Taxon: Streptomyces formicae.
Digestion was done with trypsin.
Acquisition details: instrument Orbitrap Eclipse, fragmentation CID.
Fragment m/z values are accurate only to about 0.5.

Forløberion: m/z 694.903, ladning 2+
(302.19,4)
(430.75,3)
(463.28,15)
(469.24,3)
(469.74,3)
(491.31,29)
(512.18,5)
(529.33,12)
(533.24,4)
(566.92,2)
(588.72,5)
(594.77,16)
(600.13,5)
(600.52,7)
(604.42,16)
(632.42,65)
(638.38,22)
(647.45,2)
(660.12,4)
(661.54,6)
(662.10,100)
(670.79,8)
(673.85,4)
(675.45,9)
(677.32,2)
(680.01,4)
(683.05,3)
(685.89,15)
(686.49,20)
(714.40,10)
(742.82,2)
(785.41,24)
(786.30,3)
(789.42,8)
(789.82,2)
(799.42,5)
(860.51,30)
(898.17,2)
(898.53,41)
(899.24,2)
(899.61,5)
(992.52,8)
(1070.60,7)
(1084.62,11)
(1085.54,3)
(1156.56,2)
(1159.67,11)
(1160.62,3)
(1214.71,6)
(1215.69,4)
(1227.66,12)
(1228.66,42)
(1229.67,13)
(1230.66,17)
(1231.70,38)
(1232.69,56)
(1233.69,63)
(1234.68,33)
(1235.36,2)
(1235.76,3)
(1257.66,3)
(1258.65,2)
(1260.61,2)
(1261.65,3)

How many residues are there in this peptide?
A total of 10 residues.

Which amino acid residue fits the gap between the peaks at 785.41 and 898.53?
Peak-to-peak difference 113.12; matches leucine or isoleucine (L/I), residue mass 113.08.

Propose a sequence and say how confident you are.
(+304.21)-WLANAPLGSR - firm

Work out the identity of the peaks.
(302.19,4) [y3-NH3]
(430.75,3) [?]
(463.28,15) [a1]
(469.24,3) [?]
(469.74,3) [?]
(491.31,29) [b1]
(512.18,5) [?]
(529.33,12) [y5]
(533.24,4) [?]
(566.92,2) [?]
(588.72,5) [?]
(594.77,16) [?]
(600.13,5) [?]
(600.52,7) [?]
(604.42,16) [b2]
(632.42,65) [?]
(638.38,22) [?]
(647.45,2) [a3]
(660.12,4) [?]
(661.54,6) [?]
(662.10,100) [?]
(670.79,8) [?]
(673.85,4) [?]
(675.45,9) [b3]
(677.32,2) [?]
(680.01,4) [?]
(683.05,3) [?]
(685.89,15) [precursor-H2O^2+]
(686.49,20) [?]
(714.40,10) [y7]
(742.82,2) [?]
(785.41,24) [y8]
(786.30,3) [y8 iso1]
(789.42,8) [b4]
(789.82,2) [?]
(799.42,5) [?]
(860.51,30) [b5]
(898.17,2) [?]
(898.53,41) [y9]
(899.24,2) [?]
(899.61,5) [?]
(992.52,8) [?]
(1070.60,7) [b7]
(1084.62,11) [?]
(1085.54,3) [?]
(1156.56,2) [?]
(1159.67,11) [?]
(1160.62,3) [?]
(1214.71,6) [b9]
(1215.69,4) [b9 iso1]
(1227.66,12) [?]
(1228.66,42) [?]
(1229.67,13) [?]
(1230.66,17) [?]
(1231.70,38) [?]
(1232.69,56) [?]
(1233.69,63) [?]
(1234.68,33) [?]
(1235.36,2) [?]
(1235.76,3) [?]
(1257.66,3) [?]
(1258.65,2) [?]
(1260.61,2) [?]
(1261.65,3) [?]